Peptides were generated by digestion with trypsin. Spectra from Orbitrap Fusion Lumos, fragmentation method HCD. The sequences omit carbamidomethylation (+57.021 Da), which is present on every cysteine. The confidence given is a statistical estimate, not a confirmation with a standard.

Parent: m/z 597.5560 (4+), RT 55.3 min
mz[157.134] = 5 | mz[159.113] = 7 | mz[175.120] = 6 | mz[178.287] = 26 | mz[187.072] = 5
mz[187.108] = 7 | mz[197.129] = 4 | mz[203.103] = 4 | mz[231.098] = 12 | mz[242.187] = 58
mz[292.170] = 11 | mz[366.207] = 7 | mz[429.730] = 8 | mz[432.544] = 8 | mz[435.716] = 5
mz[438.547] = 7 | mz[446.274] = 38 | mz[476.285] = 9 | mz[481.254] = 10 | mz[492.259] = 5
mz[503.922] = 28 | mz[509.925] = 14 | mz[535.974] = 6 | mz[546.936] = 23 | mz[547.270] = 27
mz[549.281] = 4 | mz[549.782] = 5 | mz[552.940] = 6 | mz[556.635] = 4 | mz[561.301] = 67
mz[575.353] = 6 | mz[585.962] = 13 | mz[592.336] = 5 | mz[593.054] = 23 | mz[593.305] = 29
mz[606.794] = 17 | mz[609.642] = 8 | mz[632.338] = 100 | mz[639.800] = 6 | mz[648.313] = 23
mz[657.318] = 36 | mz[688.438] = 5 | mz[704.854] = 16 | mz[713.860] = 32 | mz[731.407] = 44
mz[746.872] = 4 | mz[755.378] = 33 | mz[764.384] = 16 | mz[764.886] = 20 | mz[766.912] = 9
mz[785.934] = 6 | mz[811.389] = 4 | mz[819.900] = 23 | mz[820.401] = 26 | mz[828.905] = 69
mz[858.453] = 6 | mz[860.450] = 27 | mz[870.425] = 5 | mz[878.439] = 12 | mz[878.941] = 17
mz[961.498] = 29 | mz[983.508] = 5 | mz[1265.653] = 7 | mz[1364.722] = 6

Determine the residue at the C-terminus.
The residue is arginine (R).

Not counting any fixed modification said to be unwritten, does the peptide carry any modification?
No reportable modification.

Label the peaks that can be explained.
175.120 [y1] | 187.072 [int(AD)] | 203.103 [int(TE-CO)] | 231.098 [int(TE)] | 366.207 [y7++] | 435.716 [b8++] | 438.547 [b12+++] | 446.274 [y4] | 481.254 [y9++] | 492.259 [b9++] | 509.925 [b14+++] | 549.281 [b10++] | 549.782 [b10++ M+1] | 552.940 [b15+++] | 561.301 [y5] | 585.962 [b16+++] | 593.054 [parent-H2O++++] | 593.305 [parent-NH3++++] | 606.794 [b11++] | 609.642 [b17+++] | 632.338 [y6] | 648.313 [b12-H2O++] | 657.318 [b12++] | 704.854 [b13-H2O++] | 713.860 [b13++] | 731.407 [y7] | 755.378 [b14-H2O++] | 764.384 [b14++] | 764.886 [b14++ M+1] | 819.900 [b15-H2O++] | 820.401 [b15-H2O++ M+1] | 828.905 [b15++] | 860.450 [y8] | 870.425 [b8] | 878.439 [b16++] | 878.941 [b16++ M+1] | 961.498 [y9] | 983.508 [b9]

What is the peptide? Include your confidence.
KFAHSNGQLNDTLTEVADGTLR
Assignment confidence: near certain, 99%